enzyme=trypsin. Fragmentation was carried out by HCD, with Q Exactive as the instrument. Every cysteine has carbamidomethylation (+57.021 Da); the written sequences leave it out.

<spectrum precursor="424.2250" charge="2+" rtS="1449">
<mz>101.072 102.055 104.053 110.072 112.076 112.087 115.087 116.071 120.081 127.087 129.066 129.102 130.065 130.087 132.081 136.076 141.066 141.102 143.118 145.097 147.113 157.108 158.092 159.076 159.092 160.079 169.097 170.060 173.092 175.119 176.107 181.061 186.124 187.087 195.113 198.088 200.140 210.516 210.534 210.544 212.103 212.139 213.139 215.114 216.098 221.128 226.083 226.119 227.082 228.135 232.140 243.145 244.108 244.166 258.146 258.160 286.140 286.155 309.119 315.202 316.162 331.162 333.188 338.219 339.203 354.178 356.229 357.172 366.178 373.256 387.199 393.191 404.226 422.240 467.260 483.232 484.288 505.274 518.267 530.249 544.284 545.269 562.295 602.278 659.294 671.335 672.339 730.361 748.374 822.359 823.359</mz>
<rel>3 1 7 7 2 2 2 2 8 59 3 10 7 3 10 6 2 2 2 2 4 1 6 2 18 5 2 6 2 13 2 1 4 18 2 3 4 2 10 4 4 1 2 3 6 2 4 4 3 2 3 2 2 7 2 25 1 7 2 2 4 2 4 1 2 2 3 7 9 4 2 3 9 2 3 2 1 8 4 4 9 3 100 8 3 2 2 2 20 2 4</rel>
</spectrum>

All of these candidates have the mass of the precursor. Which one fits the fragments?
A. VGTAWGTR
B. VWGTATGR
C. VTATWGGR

B, which is VWGTATGR. In terms of matched b and y ions, the counts are 4 for A, 8 for B and 3 for C.

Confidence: secure, 99%
Fragment ions:
| m/z | ion |
|---|---|
| 112.087 | imm R-NH3 |
| 141.066 | internal GT-H2O |
| 145.097 | internal TA-CO |
| 157.108 | y1-H2O |
| 158.092 | y1-NH3 |
| 159.076 | internal GT |
| 159.092 | imm W |
| 173.092 | internal TA |
| 175.119 | y1 |
| 215.114 | y2-NH3 |
| 232.140 | y2 |
| 244.108 | internal WG |
| 258.160 | a2 |
| 286.155 | b2 |
| 316.162 | y3-NH3 |
| 331.162 | internal GTAT |
| 333.188 | y3 |
| 366.178 | y7-NH3²⁺ |
| 387.199 | y4-NH3 |
| 404.226 | y4 |
| 505.274 | y5 |
| 544.284 | y6-H2O |
| 545.269 | y6-NH3 |
| 562.295 | y6 |
| 730.361 | y7-H2O |
| 748.374 | y7 |